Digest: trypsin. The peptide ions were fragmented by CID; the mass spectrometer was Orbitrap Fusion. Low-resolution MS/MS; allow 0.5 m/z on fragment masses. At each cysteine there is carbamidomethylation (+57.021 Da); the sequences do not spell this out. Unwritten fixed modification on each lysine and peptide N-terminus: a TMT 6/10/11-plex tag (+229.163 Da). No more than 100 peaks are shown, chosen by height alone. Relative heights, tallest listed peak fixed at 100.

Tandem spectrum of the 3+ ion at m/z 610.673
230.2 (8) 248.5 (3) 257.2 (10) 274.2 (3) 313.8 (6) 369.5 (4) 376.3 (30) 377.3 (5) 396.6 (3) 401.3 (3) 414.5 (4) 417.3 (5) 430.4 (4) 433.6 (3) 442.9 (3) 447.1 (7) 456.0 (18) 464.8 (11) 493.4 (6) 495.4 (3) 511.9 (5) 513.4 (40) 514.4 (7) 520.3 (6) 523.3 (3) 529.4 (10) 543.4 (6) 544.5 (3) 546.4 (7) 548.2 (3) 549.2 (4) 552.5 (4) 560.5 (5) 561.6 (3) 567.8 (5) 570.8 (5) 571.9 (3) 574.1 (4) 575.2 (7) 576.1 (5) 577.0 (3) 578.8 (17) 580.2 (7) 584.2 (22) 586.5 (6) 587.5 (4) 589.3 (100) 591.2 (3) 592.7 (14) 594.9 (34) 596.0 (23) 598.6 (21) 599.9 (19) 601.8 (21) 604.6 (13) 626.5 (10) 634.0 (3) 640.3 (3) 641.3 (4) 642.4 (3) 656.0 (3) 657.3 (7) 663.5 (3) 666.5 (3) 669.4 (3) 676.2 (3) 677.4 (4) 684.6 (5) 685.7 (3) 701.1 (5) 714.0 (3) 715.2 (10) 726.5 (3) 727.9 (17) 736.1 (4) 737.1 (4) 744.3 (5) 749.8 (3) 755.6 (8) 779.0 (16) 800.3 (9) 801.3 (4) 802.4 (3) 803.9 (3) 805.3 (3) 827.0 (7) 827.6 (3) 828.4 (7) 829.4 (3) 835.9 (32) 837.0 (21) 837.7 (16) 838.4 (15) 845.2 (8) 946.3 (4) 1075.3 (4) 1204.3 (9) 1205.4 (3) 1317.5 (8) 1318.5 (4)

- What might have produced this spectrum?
  AELNSTTEELHK
Certainty: 99%

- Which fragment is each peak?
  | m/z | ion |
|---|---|
| 513.4 | y2 |
| 376.3 | y1 |
| 727.9 | b11++ |
| 578.8 | y8-NH3++ or y8-H2O++ |
| 464.8 | b7-H2O++ |
| 529.4 | b8-H2O++ |
| 626.5 | y3 |
| 257.2 | y2++ |
| 755.6 | y4 |
| 657.3 | b4 |
| 514.4 | y2 13C |
| 493.4 | y6++ |
| 543.4 | b3 |
| 744.3 | b5 |
| 377.3 | y1 13C |

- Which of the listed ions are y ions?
  y1, y2, y3, y4 and y6.

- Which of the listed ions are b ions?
  b3, b4, b5 and b11.